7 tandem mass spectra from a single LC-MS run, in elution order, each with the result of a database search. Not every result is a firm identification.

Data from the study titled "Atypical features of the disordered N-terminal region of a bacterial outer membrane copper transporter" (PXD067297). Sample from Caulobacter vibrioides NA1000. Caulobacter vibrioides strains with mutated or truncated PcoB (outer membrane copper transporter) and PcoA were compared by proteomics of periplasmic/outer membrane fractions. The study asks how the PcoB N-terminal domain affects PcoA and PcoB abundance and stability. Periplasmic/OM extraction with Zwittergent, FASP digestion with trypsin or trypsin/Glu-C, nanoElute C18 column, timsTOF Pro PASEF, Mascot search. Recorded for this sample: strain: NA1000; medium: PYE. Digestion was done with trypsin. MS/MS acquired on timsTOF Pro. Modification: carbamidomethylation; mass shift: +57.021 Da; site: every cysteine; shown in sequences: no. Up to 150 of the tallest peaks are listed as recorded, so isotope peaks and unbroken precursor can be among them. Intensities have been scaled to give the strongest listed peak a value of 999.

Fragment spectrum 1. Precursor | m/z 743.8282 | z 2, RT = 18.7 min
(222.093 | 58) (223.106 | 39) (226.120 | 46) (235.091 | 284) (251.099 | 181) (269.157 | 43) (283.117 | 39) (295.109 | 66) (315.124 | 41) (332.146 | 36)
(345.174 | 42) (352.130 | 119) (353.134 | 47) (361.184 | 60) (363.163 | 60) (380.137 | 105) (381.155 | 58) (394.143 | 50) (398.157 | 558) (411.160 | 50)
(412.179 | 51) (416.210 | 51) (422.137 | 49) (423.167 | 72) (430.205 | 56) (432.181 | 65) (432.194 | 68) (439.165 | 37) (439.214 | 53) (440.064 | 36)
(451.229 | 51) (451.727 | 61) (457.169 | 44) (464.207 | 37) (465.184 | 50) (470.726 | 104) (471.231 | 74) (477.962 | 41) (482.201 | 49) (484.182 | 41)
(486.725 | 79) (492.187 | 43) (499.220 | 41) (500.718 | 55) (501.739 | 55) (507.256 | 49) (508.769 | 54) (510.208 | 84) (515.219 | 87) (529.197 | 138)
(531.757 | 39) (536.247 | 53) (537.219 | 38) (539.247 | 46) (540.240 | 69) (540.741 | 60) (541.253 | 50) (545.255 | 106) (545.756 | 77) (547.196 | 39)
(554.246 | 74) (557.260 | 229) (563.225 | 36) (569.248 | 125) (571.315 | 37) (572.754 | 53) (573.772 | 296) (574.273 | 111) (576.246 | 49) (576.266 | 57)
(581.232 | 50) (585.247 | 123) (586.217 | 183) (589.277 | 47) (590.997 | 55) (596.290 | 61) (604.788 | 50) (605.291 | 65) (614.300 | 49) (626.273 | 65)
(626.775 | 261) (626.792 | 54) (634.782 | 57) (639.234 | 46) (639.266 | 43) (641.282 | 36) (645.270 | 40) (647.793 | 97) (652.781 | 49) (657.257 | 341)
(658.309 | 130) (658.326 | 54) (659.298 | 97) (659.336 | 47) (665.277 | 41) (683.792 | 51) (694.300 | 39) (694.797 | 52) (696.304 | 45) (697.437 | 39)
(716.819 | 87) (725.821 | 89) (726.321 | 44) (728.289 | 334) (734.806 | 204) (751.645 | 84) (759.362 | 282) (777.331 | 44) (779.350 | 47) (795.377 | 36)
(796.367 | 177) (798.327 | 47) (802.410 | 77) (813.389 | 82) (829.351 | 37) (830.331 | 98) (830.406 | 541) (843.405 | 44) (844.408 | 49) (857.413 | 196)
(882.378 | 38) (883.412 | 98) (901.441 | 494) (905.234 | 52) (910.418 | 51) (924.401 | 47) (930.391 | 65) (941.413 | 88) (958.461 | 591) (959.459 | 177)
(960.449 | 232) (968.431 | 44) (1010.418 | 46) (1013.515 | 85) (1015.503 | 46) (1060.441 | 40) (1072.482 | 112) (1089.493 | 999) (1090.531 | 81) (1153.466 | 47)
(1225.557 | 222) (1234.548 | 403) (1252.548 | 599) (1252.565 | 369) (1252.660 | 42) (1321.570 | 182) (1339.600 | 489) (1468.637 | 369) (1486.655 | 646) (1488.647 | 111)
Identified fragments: b11 = 1089.493 | precursor = 1486.655 | b10 = 958.461 | y3 = 398.157 | b8 = 830.406 | b9 = 901.441 | b13 = 1339.600 | b12-H2O = 1234.548 | b12 = 1252.565 | y6 = 657.257 | y7 = 728.289 | y2 = 235.091 | b7 = 759.362 | b5 = 557.260 | y5 = 586.217 | b13-H2O = 1321.570 | b10 iso1 = 959.459 | y4 = 529.197 | b6 = 658.309 | internal-GMY = 352.130 | b11-NH3 = 1072.482 | b11(2+) = 545.255 | b10-H2O(2+) = 470.726 | b9-H2O = 883.412 | b8-NH3 = 813.389 | b11(2+) iso1 = 545.756 | a8 = 802.410 | b10-H2O(2+) iso1 = 471.231 | b5-NH3 = 540.240 | y9 = 930.391 | b12(2+) = 626.792 | b11-H2O(2+) = 536.247 | b4-NH3 = 412.179 | b9(2+) = 451.229 | internal-GMY iso1 = 353.134 | b2-NH3 = 226.120 | y6-H2O = 639.234 | internal-GMYS = 439.165 | y8 = 829.351 | b6-NH3 = 641.282
Top candidate: NKGEQTTAAGMYSE
Probability: 99%
Species: Caulobacter vibrioides
Neutral mass: 1485.642 Da

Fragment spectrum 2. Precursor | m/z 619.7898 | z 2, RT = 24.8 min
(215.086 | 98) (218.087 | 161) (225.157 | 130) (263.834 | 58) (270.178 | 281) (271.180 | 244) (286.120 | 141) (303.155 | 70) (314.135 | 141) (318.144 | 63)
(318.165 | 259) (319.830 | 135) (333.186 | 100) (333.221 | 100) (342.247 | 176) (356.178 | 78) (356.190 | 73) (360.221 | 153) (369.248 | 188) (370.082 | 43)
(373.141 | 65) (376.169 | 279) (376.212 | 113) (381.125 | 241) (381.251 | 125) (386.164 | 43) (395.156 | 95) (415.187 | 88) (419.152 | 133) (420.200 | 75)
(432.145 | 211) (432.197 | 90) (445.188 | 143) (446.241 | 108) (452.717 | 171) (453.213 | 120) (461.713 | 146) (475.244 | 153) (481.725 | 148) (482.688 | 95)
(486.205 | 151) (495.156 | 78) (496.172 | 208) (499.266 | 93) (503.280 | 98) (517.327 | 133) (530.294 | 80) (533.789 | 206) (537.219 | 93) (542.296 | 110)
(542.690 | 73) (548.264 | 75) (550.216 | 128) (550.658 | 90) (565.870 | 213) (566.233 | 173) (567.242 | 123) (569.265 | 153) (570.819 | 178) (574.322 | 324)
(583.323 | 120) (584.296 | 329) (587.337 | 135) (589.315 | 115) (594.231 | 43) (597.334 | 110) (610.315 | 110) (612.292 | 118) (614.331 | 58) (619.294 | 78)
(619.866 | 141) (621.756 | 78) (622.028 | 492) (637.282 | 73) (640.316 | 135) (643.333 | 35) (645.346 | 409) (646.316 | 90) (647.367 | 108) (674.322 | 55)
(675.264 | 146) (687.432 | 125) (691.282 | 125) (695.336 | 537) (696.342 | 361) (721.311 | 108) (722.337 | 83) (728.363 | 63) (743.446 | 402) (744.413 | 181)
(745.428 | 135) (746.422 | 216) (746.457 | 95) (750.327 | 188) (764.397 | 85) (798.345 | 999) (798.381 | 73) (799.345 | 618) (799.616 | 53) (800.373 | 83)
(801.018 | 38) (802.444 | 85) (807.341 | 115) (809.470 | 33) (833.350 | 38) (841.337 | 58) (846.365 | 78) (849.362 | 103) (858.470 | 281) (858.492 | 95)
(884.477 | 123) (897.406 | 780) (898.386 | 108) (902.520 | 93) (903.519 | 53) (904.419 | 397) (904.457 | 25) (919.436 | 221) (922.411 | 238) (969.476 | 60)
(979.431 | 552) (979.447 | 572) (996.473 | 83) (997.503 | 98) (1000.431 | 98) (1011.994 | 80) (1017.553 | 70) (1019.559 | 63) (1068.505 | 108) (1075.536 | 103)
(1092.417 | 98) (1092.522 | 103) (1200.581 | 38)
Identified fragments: y7 = 645.346 | y6 = 574.322 | y10 = 858.470 | b3 = 381.125 | y8 = 744.413 | a6 = 566.233 | a6 iso1 = 567.242 | b9 = 807.341 | y12 = 1075.536 | y5 = 503.280 | b5 = 495.156 | b6 = 594.231
Top candidate: YGCGGVAAAIDGK
Probability: 75%
Neutral mass: 1237.565 Da

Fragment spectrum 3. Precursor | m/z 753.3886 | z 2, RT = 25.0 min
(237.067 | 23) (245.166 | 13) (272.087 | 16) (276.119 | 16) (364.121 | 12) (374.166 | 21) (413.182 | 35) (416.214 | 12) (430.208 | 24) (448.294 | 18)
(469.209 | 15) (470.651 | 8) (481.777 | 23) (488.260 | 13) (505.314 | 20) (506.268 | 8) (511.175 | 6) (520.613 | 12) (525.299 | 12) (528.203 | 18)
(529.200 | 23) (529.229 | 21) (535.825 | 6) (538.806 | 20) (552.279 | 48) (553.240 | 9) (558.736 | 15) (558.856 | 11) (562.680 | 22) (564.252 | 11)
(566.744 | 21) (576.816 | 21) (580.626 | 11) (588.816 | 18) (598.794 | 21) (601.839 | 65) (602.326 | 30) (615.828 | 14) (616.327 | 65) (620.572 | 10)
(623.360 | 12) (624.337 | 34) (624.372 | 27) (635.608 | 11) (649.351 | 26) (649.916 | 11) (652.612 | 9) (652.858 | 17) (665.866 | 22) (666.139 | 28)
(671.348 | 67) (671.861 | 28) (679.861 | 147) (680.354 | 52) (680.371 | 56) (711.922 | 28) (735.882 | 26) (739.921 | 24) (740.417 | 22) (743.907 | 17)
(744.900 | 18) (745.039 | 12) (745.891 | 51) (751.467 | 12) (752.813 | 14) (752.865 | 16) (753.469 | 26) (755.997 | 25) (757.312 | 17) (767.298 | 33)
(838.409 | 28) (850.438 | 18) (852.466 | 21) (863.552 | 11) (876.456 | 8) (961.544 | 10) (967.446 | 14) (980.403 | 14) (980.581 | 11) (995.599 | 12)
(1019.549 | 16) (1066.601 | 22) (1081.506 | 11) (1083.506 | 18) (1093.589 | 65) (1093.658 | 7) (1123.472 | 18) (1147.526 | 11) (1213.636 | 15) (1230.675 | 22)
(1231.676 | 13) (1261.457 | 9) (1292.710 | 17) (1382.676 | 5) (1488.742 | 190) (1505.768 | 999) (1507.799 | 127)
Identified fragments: precursor = 1505.768 | b12(2+) = 679.861 | b12-NH3(2+) = 671.348 | b10 = 1093.589 | y12-H2O(2+) = 680.354 | y3 = 413.182 | b11 = 1230.675 | y4 = 528.203 | y2 = 276.119 | b11-NH3 = 1213.636 | b11(2+) = 615.828 | b11 iso1 = 1231.676 | b8 = 863.552 | b9-NH3 = 961.544 | y4-NH3 = 511.175
Top candidate: QVGVRPLIDDHQE
Probability: 40%
Neutral mass: 1504.763 Da

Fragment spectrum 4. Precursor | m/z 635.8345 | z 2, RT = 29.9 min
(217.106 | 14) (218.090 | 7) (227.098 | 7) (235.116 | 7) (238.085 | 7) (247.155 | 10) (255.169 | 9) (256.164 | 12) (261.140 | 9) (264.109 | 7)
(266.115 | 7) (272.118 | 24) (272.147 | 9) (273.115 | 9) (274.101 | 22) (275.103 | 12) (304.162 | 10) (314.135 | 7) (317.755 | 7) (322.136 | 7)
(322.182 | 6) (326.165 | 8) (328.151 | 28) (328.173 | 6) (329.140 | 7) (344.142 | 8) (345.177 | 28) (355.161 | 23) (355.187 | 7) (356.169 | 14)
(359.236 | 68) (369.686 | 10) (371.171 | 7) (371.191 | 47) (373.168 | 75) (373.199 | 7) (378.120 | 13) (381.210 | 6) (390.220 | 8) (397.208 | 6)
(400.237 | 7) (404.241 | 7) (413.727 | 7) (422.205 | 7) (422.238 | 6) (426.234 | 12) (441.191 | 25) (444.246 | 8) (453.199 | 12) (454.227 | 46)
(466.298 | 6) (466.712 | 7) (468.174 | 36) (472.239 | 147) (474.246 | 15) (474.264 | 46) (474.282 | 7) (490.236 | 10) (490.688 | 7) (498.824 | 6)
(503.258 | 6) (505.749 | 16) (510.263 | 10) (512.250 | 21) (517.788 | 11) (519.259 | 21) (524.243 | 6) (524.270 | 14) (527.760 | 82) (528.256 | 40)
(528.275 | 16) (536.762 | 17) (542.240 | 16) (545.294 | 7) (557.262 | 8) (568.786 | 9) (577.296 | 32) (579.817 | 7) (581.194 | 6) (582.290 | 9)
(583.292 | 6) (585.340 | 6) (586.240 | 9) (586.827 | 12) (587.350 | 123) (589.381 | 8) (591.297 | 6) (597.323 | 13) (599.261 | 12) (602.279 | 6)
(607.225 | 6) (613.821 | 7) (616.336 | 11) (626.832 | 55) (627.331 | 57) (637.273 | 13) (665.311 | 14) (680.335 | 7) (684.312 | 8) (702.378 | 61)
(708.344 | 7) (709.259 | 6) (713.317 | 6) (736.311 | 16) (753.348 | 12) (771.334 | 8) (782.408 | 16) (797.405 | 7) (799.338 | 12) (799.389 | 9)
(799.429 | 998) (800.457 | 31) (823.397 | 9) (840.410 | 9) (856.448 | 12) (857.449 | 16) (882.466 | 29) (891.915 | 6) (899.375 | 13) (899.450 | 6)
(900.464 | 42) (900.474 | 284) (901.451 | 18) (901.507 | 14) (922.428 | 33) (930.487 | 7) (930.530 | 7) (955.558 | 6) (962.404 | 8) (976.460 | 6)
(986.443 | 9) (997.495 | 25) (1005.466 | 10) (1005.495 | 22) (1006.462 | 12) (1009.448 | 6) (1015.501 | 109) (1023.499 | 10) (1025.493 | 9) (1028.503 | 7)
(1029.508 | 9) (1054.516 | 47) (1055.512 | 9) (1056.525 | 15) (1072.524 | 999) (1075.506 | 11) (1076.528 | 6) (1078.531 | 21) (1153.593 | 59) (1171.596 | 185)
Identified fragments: y10 = 1072.524 | y7 = 799.429 | y8 = 900.474 | y11 = 1171.596 | b5 = 472.239 | y5 = 587.350 | y9 = 1015.501 | y10-H2O(2+) = 527.760 | internal-VGDT = 373.168 | y3 = 359.236 | y6 = 702.378 | y11-H2O = 1153.593 | precursor-H2O(2+) iso1 = 627.331 | precursor-H2O(2+) = 626.832 | b4 = 371.191 | y10-H2O = 1054.516 | y4 = 474.264 | b5-H2O = 454.227 | y11-H2O(2+) = 577.296 | y8-H2O = 882.466 | y9-H2O = 997.495 | internal-GDT = 274.101 | b11-H2O = 1078.531 | y10(2+) = 536.762 | y7-NH3 = 782.408 | b3 = 256.164 | y10-H2O iso1 = 1055.512 | a5 = 444.246 | internal-DLD = 344.142 | b7 = 684.312 | internal-DTP = 314.135 | b8 = 797.405
Top candidate: VVGDTPDLDIAR
Probability: 99%
Species: Caulobacter vibrioides
Neutral mass: 1269.654 Da

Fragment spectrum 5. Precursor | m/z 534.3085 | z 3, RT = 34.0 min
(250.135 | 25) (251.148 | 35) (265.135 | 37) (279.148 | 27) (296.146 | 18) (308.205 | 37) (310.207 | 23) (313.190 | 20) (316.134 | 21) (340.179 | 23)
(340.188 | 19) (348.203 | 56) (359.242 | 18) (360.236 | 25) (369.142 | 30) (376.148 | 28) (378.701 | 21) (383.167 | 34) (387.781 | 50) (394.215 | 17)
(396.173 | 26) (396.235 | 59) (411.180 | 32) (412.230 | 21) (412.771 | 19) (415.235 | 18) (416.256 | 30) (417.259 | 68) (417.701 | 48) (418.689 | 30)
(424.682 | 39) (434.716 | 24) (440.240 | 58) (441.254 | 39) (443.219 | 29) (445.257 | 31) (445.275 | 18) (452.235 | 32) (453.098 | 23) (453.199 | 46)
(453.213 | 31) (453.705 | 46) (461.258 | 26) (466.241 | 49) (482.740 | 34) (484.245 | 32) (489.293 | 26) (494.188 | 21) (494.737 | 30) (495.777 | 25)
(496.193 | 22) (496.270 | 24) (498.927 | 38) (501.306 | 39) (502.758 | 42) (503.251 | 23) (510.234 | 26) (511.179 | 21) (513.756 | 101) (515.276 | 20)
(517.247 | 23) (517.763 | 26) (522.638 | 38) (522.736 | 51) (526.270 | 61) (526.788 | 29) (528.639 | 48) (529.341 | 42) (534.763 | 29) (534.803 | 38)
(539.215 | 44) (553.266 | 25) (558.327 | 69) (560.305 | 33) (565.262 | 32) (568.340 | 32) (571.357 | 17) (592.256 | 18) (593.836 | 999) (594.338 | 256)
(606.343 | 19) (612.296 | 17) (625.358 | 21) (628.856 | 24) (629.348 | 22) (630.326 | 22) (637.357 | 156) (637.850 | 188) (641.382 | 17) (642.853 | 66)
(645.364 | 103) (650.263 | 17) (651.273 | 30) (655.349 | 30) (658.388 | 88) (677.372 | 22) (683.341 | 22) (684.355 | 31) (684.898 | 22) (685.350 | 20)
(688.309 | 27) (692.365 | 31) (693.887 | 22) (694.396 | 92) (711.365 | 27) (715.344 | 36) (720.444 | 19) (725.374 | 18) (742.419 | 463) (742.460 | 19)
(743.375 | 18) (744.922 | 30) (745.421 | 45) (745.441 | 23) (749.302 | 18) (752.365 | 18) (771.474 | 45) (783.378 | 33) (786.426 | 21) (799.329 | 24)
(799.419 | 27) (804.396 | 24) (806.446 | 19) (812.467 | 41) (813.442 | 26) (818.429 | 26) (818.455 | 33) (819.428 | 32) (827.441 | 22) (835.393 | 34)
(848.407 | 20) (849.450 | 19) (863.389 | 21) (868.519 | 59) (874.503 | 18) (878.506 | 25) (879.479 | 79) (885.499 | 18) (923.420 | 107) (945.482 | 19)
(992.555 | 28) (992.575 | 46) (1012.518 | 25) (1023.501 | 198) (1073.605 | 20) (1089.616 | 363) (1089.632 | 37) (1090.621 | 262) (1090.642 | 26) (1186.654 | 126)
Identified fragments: y11(2+) = 593.836 | y7 = 742.419 | y10 = 1089.616 | y10 iso1 = 1090.621 | y11(2+) iso1 = 594.338 | y12(2+) = 637.357 | y11 = 1186.654 | y6 = 645.364 | y8 = 879.479 | y5 = 558.327 | y8(2+) = 440.240 | internal-PLH = 348.203 | precursor-NH3(3+) = 528.639 | internal-LH = 251.148 | internal-PPLH = 445.257 | y9 = 992.555 | b3-H2O = 310.207 | y13(2+) = 693.887 | y13-H2O(2+) = 684.898 | y3 = 359.242
Top candidate: LTLSPPLHPSQAALR
Probability: 99%
Species: Caulobacter vibrioides
Neutral mass: 1599.904 Da

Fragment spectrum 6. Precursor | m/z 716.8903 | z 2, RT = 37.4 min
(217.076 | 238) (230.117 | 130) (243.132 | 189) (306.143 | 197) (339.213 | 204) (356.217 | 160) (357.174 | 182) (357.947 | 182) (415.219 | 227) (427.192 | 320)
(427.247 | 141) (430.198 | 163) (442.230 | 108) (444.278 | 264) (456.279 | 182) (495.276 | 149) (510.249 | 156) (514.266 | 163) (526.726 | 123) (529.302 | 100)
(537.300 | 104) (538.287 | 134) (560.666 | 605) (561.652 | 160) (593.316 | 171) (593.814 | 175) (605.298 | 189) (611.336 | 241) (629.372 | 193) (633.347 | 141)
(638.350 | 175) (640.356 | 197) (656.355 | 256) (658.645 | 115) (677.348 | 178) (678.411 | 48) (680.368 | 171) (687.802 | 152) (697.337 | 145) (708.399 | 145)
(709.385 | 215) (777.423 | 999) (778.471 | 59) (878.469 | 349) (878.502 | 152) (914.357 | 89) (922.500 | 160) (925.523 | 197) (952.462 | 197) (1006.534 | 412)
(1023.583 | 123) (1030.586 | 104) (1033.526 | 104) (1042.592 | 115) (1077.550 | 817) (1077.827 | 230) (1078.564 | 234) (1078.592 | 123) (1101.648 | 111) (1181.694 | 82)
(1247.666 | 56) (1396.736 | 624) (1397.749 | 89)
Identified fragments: y7 = 777.423 | y10 = 1077.550 | y9 = 1006.534 | y8 = 878.469 | b6 = 656.355 | b2 = 243.132 | b6-H2O = 638.350 | y6 = 680.368 | b3 = 356.217 | b9-NH3 = 922.500 | b4 = 427.247 | b5-NH3 = 538.287 | b5-H2O = 537.300
Top candidate: ELLAQTPSVTFAR
Probability: 99%
Species: Caulobacter vibrioides
Neutral mass: 1431.766 Da

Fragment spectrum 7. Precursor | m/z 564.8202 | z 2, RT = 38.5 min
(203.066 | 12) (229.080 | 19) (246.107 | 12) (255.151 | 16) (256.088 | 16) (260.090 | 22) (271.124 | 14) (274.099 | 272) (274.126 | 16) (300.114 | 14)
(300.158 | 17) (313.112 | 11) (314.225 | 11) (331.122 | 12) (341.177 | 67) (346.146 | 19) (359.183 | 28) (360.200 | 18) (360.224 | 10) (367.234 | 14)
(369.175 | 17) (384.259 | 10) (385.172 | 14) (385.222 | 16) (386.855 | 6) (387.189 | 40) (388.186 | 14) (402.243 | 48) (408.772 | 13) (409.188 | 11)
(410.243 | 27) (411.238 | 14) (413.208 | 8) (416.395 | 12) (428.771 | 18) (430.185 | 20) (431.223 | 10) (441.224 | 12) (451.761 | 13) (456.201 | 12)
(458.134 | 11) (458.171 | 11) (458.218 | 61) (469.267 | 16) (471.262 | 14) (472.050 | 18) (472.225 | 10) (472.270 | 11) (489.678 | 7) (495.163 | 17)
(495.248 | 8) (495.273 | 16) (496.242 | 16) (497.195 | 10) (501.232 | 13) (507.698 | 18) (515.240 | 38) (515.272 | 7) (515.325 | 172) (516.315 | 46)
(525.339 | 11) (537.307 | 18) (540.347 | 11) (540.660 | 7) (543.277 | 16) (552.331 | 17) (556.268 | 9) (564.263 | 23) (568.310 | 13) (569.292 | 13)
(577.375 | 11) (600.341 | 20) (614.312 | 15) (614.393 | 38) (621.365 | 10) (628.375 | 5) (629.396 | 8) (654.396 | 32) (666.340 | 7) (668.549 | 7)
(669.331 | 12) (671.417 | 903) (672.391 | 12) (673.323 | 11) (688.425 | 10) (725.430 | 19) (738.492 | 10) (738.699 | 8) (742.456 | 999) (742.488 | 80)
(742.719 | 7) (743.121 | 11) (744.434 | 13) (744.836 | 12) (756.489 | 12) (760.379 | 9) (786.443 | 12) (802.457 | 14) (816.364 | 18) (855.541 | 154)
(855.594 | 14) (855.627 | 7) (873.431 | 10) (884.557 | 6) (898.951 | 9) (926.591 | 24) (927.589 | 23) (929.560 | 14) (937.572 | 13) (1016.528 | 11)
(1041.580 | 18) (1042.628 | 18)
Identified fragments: y7 = 742.456 | y6 = 671.417 | b3 = 274.099 | y4 = 515.325 | y8 = 855.541 | b5 = 458.218 | y3 = 402.243 | b4 = 387.189 | b6 = 515.240 | y5 = 614.393 | y6-NH3 = 654.396 | y9 = 926.591 | y9 iso1 = 927.589 | y7-NH3 = 725.430 | y10 = 1041.580 | b4-H2O = 369.175 | y3-NH3 = 385.222 | b3-H2O = 256.088 | b7 = 614.312 | b2 = 203.066 | a3 = 246.107
Top candidate: SDAIAGVINLR
Probability: 99%
Species: Caulobacter vibrioides
Neutral mass: 1127.626 Da